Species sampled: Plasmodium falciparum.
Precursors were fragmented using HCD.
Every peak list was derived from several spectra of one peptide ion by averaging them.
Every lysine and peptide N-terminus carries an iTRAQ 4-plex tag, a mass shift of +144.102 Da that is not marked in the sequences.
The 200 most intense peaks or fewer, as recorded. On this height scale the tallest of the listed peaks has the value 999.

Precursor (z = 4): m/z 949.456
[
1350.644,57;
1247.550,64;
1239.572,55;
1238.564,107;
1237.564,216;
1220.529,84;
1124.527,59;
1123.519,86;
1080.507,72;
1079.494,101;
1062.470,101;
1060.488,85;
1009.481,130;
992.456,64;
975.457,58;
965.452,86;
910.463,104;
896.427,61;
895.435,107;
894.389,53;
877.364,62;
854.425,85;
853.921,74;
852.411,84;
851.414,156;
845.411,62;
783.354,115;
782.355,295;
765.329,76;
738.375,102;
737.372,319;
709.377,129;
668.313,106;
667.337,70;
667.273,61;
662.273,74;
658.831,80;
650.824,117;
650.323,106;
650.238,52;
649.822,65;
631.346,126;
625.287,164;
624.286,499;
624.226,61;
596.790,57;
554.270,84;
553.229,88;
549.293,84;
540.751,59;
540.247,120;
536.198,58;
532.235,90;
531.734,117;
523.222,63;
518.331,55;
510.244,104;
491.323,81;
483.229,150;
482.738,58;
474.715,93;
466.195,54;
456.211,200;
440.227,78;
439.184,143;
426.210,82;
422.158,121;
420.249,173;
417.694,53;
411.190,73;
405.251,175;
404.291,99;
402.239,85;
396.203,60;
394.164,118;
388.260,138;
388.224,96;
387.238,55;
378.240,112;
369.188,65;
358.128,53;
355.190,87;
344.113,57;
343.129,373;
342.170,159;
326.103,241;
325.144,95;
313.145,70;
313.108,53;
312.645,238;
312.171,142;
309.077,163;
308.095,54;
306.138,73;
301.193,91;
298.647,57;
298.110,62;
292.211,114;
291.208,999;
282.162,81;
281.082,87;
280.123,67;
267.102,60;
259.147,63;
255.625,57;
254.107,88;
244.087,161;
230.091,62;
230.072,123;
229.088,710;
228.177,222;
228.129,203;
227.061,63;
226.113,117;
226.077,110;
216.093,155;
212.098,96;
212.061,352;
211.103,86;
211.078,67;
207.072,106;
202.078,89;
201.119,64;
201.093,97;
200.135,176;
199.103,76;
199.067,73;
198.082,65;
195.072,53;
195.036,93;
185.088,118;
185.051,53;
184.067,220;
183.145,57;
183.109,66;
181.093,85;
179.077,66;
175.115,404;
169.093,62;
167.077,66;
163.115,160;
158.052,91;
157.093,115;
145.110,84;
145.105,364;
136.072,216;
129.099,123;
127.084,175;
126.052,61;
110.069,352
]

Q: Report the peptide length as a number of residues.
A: Length: 31 residues.

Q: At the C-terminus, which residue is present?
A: Arginine (R).

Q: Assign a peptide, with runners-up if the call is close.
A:
1) HNNNINNNINNNINNNINNNINNNINNNQHR, 99%

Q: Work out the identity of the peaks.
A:
- 175.115: y1
- 312.171: y2
- 440.227: y3
- 554.270: y4
- 668.313: y5
- 782.355: y6
- 895.435: y7
- 1009.481: y8
- 1123.519: y9
- 1237.564: y10
- 1350.644: y11
- 282.162: b1
- 396.203: b2
- 510.244: b3
- 255.625: b3^2
- 624.286: b4
- 312.645: b4^2
- 737.372: b5
- 369.188: b5^2
- 851.414: b6
- 426.210: b6^2
- 965.452: b7
- 483.229: b7^2
- 1079.494: b8
- 540.247: b8^2
- 596.790: b9^2
- 765.329: y6-NH3
- 992.456: y8-NH3
- 1220.529: y10-NH3
- 417.694: b6-NH3^2
- 474.715: b7-NH3^2
- 1062.470: b8-NH3
- 531.734: b8-NH3^2
- 709.377: a5
- 342.170: internal-NNI
- 343.129: internal-NNN
- 456.211: internal-NNNI
- 110.069: H immonium
- 145.105: intact tag
- 313.145: b4^2 iso1
- 532.235: b8-NH3^2 iso1
- 540.751: b8^2 iso1
- 625.287: b4 iso1
- 738.375: b5 iso1
- 783.354: y6 iso1
- 852.411: b6 iso1
- 896.427: y7 iso1
- 1080.507: b8 iso1
- 1124.527: y9 iso1
- 1238.564: y10 iso1
- 1239.572: y10 iso2

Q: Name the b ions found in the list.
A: b1, b2, b3, b4, b5, b6, b7, b8 and b9.

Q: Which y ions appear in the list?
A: y1, y2, y3, y4, y5, y6, y7, y8, y9, y10 and y11.

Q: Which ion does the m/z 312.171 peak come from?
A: The signal at m/z 312.171 corresponds to y2, namely the last 2 residues (HR), charge 1+.